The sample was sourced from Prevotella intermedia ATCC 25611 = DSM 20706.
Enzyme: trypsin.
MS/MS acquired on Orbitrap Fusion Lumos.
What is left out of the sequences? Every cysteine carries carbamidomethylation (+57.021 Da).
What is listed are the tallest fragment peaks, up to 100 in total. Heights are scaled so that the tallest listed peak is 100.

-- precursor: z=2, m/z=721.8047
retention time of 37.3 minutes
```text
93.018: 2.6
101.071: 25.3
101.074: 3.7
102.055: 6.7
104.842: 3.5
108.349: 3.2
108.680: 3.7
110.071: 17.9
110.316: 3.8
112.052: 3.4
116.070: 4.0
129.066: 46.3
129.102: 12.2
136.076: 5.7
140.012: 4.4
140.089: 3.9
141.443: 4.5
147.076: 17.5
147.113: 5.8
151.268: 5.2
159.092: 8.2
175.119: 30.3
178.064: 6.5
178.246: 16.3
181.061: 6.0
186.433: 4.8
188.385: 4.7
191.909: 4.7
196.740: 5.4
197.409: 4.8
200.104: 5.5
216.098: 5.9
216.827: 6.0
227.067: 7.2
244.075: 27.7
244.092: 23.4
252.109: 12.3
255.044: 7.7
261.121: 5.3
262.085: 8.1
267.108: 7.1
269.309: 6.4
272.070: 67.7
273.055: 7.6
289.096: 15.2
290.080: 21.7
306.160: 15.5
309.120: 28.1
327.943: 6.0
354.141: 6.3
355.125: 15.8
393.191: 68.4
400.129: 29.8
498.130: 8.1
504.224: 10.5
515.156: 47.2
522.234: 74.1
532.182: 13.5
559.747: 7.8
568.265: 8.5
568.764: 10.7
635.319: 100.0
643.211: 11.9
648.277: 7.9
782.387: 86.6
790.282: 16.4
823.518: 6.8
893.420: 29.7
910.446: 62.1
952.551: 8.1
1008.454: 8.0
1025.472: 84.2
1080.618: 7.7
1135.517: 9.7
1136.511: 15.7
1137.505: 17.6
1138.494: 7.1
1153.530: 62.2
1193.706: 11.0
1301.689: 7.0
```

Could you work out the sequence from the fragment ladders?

The precursor at m/z 721.8047 with charge 2+ has a neutral mass of 1441.595 Da.

y ladder (C-terminus first), start = water + proton (19.018):
y1 175.119: +156.101 = R
y2 306.160: +131.041 = M
y3 393.191: +87.031 = S
y4 522.234: +129.043 = E
y5 635.319: +113.085 = L/I
y6 782.387: +147.068 = F
y7 910.446: +128.059 = Q
y8 1025.472: +115.026 = D
y9 1153.530: +128.058 = Q
The last y ion falls 289.07 short of MH+, which corresponds to a gap consistent with C(+57.02) + E

From these steps alone: [289.07]QDQFLESMR. I and L are not distinguished.

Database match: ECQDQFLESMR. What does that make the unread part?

EC[Carbamidomethyl] accounts for the 289.07 gap (calc. 289.073).
The whole peptide comes to 1441.597 Da, against 1441.595 measured.

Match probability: 0.99
Fragment matches: Imm-Q 101.071 | a1 102.055 | y1 175.119 | int(QD-CO) 216.098 | int(QD) 244.092 | a2 262.085 | b2-H2O 272.070 | int(CQ) 289.096 | b2 290.080 | y2 306.160 | y3 393.191 | b3-H2O 400.129 | y4-H2O 504.224 | b4-H2O 515.156 | y4 522.234 | int(CQDQ) 532.182 | y9-H2O 2+ 568.265 | y9-H2O 2+ isotope 568.764 | y5 635.319 | b5-H2O 643.211 | y10-H2O 2+ 648.277 | y6 782.387 | b6-H2O 790.282 | y7-NH3 893.420 | y7 910.446 | y8-NH3 1008.454 | y8 1025.472 | y9-H2O 1135.517 | y9-NH3 1136.511 | y9-NH3 isotope 1137.505 | y9 1153.530